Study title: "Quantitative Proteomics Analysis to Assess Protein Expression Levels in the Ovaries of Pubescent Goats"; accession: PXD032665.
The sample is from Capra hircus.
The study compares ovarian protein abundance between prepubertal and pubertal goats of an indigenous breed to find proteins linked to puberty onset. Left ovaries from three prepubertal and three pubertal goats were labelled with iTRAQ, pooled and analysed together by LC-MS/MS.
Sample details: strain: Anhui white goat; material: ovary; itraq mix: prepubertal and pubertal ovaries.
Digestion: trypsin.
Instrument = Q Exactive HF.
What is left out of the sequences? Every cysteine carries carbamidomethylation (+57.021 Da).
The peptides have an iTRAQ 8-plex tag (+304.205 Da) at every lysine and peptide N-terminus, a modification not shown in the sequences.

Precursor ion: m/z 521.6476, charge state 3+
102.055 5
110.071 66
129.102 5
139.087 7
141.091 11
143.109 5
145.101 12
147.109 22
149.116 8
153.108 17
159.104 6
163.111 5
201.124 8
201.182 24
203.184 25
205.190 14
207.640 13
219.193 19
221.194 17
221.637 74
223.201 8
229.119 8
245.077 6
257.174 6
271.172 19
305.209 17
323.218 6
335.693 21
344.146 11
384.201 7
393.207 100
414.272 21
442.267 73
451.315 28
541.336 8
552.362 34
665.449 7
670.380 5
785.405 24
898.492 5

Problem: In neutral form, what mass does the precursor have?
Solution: From (m/z − 1.00728) × 3 we get 1561.921 Da.

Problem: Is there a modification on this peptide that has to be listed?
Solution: Negative.

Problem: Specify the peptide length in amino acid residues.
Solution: The peptide has 8 residues.

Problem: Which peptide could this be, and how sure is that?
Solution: HVEDLLTK (confidence 99%)

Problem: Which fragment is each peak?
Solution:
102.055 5 immonium E
110.071 66 immonium H
129.102 5 ?
139.087 7 ?
141.091 11 ?
143.109 5 ?
145.101 12 ?
147.109 22 ?
149.116 8 ?
153.108 17 ?
159.104 6 ?
163.111 5 ?
201.124 8 internal-VE-CO
201.182 24 ?
203.184 25 ?
205.190 14 ?
207.640 13 ?
219.193 19 ?
221.194 17 ?
221.637 74 b1^2
223.201 8 ?
229.119 8 internal-VE
245.077 6 internal-ED
257.174 6 ?
271.172 19 b2^2
305.209 17 whole tag
323.218 6 ?
335.693 21 b3^2
344.146 11 internal-VED
384.201 7 b4-H2O^2
393.207 100 b4^2
414.272 21 a1
442.267 73 b1
451.315 28 y1
541.336 8 b2
552.362 34 y2
665.449 7 y3
670.380 5 b3
785.405 24 b4
898.492 5 b5

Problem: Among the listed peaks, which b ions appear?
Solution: b1, b2, b3, b4 and b5.

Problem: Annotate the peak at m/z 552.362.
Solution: The ion y2 accounts for m/z 552.362: the last 2 residues (TK), charge 1+.